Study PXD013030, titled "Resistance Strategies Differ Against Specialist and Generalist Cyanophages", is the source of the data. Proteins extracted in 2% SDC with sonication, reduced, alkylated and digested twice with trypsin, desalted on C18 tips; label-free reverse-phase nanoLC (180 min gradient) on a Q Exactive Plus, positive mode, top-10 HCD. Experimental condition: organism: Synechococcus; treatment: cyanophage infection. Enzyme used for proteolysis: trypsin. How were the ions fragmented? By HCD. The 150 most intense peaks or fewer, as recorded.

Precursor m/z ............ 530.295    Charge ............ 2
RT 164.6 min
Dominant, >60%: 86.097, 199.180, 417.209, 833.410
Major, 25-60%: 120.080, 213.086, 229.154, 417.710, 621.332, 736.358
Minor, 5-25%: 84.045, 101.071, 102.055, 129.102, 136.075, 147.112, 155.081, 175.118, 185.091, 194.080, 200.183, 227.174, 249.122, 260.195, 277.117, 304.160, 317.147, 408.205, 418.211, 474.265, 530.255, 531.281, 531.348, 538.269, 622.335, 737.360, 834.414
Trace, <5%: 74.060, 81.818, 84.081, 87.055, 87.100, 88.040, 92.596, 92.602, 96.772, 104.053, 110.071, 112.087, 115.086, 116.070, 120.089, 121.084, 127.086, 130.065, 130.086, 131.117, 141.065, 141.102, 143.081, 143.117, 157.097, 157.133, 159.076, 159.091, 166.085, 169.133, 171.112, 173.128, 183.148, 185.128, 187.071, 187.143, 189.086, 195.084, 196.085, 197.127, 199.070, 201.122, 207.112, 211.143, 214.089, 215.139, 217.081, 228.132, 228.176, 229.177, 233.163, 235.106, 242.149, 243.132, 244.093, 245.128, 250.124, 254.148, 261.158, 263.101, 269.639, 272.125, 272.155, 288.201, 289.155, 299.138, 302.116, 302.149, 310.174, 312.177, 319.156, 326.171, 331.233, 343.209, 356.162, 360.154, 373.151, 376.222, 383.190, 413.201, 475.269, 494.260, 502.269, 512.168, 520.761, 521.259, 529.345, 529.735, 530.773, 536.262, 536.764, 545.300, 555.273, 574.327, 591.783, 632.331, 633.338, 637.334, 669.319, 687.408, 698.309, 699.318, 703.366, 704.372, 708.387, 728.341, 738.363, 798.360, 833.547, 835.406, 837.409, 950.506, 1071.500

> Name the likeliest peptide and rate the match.
1) LIPDFGIER (prob. 0.99)

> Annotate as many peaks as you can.
175.118 (y1 +R), 304.160 (y2 +E), 474.265 (y4 +GI), 621.332 (y5 +F), 736.358 (y6 +D), 833.410 (y7 +P), 417.209 (y7²⁺), 227.174 (b2 +LI), 408.205 (y7-H2O²⁺), 199.180 (a2), 143.117 (int GI-CO), 171.112 (int GI), 183.148 (int IP-CO), 185.091 (int PD-CO), 211.143 (int IP), 213.086 (int PD), 215.139 (int IE-CO), 235.106 (int DF-CO), 243.132 (int IE), 263.101 (int DF), 326.171 (int IPD), 360.154 (int PDF), 530.255 (int PDFGI), 84.045 (imm. E-H2O), 86.097 (imm. L/I), 88.040 (imm. D), 102.055 (imm. E), 112.087 (imm. R-NH3), 120.080 (imm. F), 87.100 (imm. L/I M+1), 121.084 (imm. F M+1), 200.183 (a2 M+1), 214.089 (int PD M+1), 228.176 (b2 M+1), 417.710 (y7²⁺ M+1), 418.211 (y7²⁺ M+2), 475.269 (y4 M+1), 622.335 (y5 M+1), 737.360 (y6 M+1), 738.363 (y6 M+2), 834.414 (y7 M+1)

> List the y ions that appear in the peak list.
y1, y2, y4, y5, y6 and y7.